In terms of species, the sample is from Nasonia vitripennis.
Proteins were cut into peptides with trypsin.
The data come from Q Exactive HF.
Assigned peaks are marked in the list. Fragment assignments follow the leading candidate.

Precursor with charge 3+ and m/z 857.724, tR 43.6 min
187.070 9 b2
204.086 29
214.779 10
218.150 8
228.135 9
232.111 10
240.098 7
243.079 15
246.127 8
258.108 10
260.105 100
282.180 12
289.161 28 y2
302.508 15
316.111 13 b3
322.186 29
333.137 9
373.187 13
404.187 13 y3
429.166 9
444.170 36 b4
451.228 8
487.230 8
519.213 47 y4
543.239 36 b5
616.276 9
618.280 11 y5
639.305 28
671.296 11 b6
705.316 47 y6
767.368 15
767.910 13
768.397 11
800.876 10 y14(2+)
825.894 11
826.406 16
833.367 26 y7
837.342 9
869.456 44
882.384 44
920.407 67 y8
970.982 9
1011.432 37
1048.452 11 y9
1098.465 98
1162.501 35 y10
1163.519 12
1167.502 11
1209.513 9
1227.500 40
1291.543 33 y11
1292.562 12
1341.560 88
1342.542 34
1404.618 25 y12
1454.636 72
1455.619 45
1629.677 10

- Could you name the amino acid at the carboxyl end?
  R = arginine.

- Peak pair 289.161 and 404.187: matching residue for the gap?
  Difference 115.026, in line with aspartate (D) (residue mass 115.027).

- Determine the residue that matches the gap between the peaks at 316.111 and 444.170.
  The peaks are 128.059 apart, matching glutamine (Q) with residue mass 128.059.

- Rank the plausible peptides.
  DAEQVQGQDPVIENQSQSVDDNR 0.99
Probable co-eluting peptide: VC[Carbamidomethyl]LNESEDQTSEFR, 2+, precursor 857.37. Ions: b2 260.105, y2 322.186, b3 373.187, y3 451.228, b4 487.230, b5 616.276, y5 639.305, y6 767.368, y7 882.384, y8 1011.432, y9 1098.465, y10 1227.500, y12 1454.636